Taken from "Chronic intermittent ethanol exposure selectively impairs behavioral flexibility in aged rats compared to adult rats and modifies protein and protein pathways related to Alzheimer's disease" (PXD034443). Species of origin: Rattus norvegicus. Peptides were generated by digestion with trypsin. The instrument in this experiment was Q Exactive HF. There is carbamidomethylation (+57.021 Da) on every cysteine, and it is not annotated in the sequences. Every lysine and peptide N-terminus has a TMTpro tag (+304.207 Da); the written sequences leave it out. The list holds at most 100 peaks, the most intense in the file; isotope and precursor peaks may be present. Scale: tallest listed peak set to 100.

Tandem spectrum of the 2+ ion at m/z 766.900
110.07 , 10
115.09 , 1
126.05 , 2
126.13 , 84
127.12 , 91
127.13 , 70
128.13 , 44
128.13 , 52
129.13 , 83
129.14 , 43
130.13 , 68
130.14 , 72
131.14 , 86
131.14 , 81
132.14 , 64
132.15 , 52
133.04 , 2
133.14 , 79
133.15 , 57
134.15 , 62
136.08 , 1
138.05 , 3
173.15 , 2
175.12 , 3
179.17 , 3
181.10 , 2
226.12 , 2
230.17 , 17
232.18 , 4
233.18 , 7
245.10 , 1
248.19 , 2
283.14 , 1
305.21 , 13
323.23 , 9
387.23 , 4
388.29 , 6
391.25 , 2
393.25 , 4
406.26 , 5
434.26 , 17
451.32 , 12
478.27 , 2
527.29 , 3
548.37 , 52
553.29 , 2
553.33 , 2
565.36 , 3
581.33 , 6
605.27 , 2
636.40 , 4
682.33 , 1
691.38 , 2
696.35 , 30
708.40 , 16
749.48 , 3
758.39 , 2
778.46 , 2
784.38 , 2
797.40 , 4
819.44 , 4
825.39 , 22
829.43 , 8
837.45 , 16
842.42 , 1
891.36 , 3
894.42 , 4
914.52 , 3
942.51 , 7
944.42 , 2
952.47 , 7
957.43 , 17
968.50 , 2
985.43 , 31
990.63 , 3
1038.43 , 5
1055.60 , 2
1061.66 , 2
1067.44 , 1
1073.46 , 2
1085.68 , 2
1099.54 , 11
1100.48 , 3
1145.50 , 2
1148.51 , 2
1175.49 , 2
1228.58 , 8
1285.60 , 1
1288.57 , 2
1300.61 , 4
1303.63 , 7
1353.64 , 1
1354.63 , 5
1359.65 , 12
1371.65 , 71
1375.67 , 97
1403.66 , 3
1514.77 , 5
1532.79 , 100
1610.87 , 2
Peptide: EFDECPK
Reliability: 0.99
Runners-up: none found
Modified residues: only the fixed ones
Elemental formula: C55[13C]14H107N11[15N]4O21S
Explained intensity: 79%
Cleavages seen: 6 of 6
Fragment matches: 126.13 tag reporter, 127.12 tag reporter, 127.13 tag reporter, 128.13 tag reporter, 128.13 tag reporter, 129.13 tag reporter, 129.14 tag reporter, 130.13 tag reporter, 130.14 tag reporter, 131.14 tag reporter, 131.14 tag reporter, 132.14 tag reporter, 132.15 tag reporter, 133.04 immonium C(cam), 133.14 tag reporter, 133.15 tag reporter, 134.15 tag reporter, 305.21 tag ion, 406.26 a1+, 434.26 b1+, 451.32 y1+, 548.37 y2+, 553.33 a2+, 581.33 b2+, 691.38 y3-NH3+, 696.35 b3+, 708.40 y3+, 758.39 prec-NH3++, 797.40 a4+, 819.44 y4-H2O+, 825.39 b4+, 837.45 y4+, 952.47 y5+, 957.43 a5+, 985.43 b5+, 1099.54 y6+, 1532.79 prec+